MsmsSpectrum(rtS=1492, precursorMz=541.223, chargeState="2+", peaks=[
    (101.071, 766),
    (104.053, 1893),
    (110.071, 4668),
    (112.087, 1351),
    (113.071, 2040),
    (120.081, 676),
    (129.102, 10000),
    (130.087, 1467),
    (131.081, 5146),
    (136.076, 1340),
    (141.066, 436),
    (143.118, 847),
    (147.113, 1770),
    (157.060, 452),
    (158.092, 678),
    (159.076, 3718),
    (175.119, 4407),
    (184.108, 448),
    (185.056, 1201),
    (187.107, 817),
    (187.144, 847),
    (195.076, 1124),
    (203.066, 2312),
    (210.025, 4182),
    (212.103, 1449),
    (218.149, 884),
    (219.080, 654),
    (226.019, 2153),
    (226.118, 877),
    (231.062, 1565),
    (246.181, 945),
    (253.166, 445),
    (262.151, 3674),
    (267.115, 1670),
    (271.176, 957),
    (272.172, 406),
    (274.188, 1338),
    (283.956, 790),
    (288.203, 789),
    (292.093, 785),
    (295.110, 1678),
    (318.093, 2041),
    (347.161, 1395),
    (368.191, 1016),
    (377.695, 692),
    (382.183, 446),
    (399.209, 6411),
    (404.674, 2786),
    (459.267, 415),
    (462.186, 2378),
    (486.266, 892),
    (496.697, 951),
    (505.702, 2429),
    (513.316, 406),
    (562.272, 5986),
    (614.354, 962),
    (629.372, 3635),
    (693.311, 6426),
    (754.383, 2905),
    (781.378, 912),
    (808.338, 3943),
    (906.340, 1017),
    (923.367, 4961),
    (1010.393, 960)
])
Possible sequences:
1. ASN[Deamidated]DMYHSR (0.99)
Share of listed intensity explained: 61% | Backbone bonds with an ion: 8 of 8 | Organism: Homo sapiens | Order taken from the database: none
Matched peaks:
175.119: y1
262.151: y2
399.209: y3
562.272: y4
693.311: y5
347.161: y5(2+)
808.338: y6
404.674: y6(2+)
923.367: y7
462.186: y7(2+)
1010.393: y8
505.702: y8(2+)
159.076: b2
158.092: y1-NH3
382.183: y3-NH3
906.340: y7-NH3
496.697: y8-H2O(2+)
141.066: b2-H2O
131.081: a2
185.056: int. SN[Deamidated]-H2O
203.066: int. SN[Deamidated]
231.062: int. N[Deamidated]D
267.115: int. MY-CO
295.110: int. MY
318.093: int. SN[Deamidated]D
104.053: M immonium
110.071: H immonium
112.087: R-NH3 immonium
136.076: Y immonium

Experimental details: The specimen is from Homo sapiens. Digested with trypsin. Spectra were acquired by HCD fragmentation.